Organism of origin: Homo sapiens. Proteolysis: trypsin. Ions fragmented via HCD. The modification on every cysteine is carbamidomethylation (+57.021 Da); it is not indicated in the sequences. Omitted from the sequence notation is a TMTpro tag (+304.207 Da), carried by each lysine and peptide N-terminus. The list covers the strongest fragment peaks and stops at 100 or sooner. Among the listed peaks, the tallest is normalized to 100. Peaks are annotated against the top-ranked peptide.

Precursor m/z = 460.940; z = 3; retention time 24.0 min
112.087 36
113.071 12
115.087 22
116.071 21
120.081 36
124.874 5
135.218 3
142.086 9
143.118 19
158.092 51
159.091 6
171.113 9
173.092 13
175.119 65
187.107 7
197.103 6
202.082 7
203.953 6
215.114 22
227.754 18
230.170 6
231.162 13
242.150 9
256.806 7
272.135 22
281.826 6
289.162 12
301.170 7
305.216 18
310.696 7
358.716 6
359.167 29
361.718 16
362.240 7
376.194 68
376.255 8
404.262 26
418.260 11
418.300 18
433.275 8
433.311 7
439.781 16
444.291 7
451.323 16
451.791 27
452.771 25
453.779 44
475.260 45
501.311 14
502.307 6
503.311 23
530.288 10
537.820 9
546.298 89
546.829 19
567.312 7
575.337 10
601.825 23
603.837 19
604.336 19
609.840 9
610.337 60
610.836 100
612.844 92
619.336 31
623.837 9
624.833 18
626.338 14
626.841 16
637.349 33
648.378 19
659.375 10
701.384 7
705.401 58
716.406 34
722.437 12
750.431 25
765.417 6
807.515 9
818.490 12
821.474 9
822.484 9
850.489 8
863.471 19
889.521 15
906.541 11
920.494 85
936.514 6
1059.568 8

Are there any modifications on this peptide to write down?
No reportable modification.

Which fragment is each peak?
y1 +R: 175.119
y3 +GG: 289.162
y4 +S: 376.194
y5 +V: 475.260
y6 +A: 546.298
y7 +I: 659.375
y8 +G: 716.406
y9 +F: 863.471
y10 +G: 920.494
b1²⁺ +R: 231.162
b4 +GFG: 722.437
b4²⁺: 361.718
b5²⁺ +I: 418.260
b6 +A: 906.541
b6²⁺: 453.779
b7²⁺ +V: 503.311
b8²⁺ +S: 546.829
b9²⁺ +G: 575.337
y1-NH3: 158.092
y2-NH3: 215.114
y3-NH3: 272.135
y4-NH3: 359.167
b2-NH3: 501.311
b3-NH3: 648.378
b4-NH3: 705.401
b5-NH3: 818.490
b6-NH3: 889.521
b8-H2O²⁺: 537.820
GI-CO internal: 143.118
GI internal: 171.113
VS internal: 187.107
SGG internal: 202.082
GIA internal: 242.150
imm(R-NH3): 112.087
imm(F): 120.081
cleaved tag: 305.216

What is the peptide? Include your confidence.
RGFGIAVSGGR (99%)